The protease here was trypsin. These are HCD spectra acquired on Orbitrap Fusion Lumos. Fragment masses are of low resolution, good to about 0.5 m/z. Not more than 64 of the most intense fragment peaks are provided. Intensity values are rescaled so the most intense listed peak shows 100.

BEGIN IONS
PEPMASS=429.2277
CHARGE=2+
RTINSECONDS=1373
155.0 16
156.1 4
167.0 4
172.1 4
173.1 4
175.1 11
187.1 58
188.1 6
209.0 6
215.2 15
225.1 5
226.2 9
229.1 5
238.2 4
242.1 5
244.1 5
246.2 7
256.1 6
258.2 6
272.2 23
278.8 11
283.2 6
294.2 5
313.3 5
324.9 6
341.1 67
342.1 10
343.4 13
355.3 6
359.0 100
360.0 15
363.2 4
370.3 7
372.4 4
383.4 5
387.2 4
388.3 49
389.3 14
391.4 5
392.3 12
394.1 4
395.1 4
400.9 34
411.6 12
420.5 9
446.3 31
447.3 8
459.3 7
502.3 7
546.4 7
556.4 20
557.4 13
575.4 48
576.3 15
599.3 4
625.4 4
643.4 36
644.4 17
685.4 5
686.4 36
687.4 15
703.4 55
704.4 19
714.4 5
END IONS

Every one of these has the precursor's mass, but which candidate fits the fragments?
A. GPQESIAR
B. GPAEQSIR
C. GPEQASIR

The answer is A, GPQESIAR. Tally of matched b and y ions: 9 for A, 6 for B and 5 for C.

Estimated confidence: 99%
Assigned peaks:
m/z 155.0: b_2
m/z 175.1: y_1
m/z 229.1: y_2-17
m/z 246.2: y_2
m/z 283.2: b_3
m/z 394.1: b_4-18
m/z 395.1: b_4-17
m/z 400.9: y_7^2
m/z 420.5: precursor-18^2
m/z 446.3: y_4
m/z 447.3: y_4 13C
m/z 575.4: y_5
m/z 576.3: y_5 13C
m/z 685.4: y_6-18
m/z 686.4: y_6-17
m/z 687.4: y_6-17 13C
m/z 703.4: y_6
m/z 704.4: y_6 13C